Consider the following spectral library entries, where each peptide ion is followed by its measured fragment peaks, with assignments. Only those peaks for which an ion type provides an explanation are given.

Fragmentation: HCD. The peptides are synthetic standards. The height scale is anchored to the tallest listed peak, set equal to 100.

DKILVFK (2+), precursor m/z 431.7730
(120.081 24) imm(F)
(129.102 100) y(1)-H2O
(130.086 22) y(1)-NH3
(147.113 33) y(1)
(185.164 6) int LV-CO
(199.181 9) int IL-CO
(213.160 9) int LV
(219.149 6) int VF-CO
(226.118 28) b(2)-H2O
(227.101 5) b(2)-NH3
(227.175 32) int IL
(244.129 15) b(2)
(247.144 3) int VF
(276.171 9) y(2)-H2O
(277.155 2) y(2)-NH3
(294.181 63) y(2)
(326.244 10) int ILV
(329.218 3) a(3)
(339.203 11) b(3)-H2O
(340.186 3) b(3)-NH3
(355.270 2) int KIL
(357.213 12) b(3)
(360.229 2) int LVF
(365.747 2) y(6)-NH3(2+)
(393.249 17) y(3)
(442.302 3) a(4)
(452.286 1) b(4)-H2O
(453.273 1) b(4)-NH3
(454.341 2) int KILV
(470.297 6) b(4)
(506.334 18) y(4)
(541.368 1) a(5)
(569.363 3) b(5)
(619.417 13) y(5)
Match probability: 99%

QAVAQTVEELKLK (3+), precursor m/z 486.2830
(129.102 7) y(1)-H2O
(143.118 2) int AV-CO
(147.113 4) y(1)
(171.113 2) int AV
(173.129 4) int TV-CO
(200.103 3) b(2)
(201.123 3) int TV
(260.197 3) y(2)
(282.145 7) b(3)-NH3
(371.230 3) y(6)-H2O(2+)
(419.920 3) y(11)(3+)
(421.254 6) y(7)-NH3(2+)
(429.769 3) y(7)(2+)
(480.282 35) p-H2O(3+)
(535.317 3) y(9)-H2O(2+)
(535.810 5) y(9)-NH3(2+)
(544.322 6) y(9)(2+)
(571.329 68) y(10)-NH3(2+)
(579.841 18) y(10)(2+)
(581.304 7) b(6)-H2O
(599.315 4) b(6)
(620.863 100) y(11)-NH3(2+)
(629.375 6) y(11)(2+)
(630.421 4) y(5)
(759.461 18) y(6)
(858.531 3) y(7)
(959.578 3) y(8)
Match probability: 99%

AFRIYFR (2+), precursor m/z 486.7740
(112.087 20) imm(R-NH3)
(120.081 68) imm(F)
(136.076 6) imm(Y)
(157.109 4) y(1)-H2O
(158.093 28) y(1)-NH3
(175.119 100) y(1)
(191.118 90) a(2)
(219.113 32) b(2)
(283.145 5) int YF-CO
(305.161 27) y(2)-NH3
(311.140 3) int YF
(322.187 17) y(2)
(347.221 6) a(3)
(358.187 30) b(3)-NH3
(369.208 30) y(5)-NH3(2+)
(375.214 41) b(3)
(377.722 17) y(5)(2+)
(442.743 32) y(6)-NH3(2+)
(451.256 13) y(6)(2+)
(468.222 8) y(3)-NH3
(471.274 8) b(4)-NH3
(477.770 16) p-H2O(2+)
(478.263 63) p-NH3(2+)
(581.312 4) y(4)-NH3
(598.336 98) y(4)
(623.368 15) a(5)
(651.363 54) b(5)
(737.410 75) y(5)-NH3
(770.436 39) a(6)
(798.430 45) b(6)
(884.477 20) y(6)-NH3
Match probability: 98%

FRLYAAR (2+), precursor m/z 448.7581
(112.086 15) imm(R-NH3)
(120.081 76) imm(F)
(136.076 42) imm(Y)
(158.091 24) y(1)-NH3
(175.119 96) y(1)
(229.129 13) y(2)-NH3
(287.150 48) b(2)-NH3
(304.175 25) b(2)
(439.757 65) p-H2O(2+)
(440.250 100) p-NH3(2+)
(480.257 38) y(4)
(593.341 92) y(5)
(651.363 30) b(5)
(694.403 28) a(6)
(722.398 87) b(6)
(732.413 25) y(6)-NH3
Match probability: 98%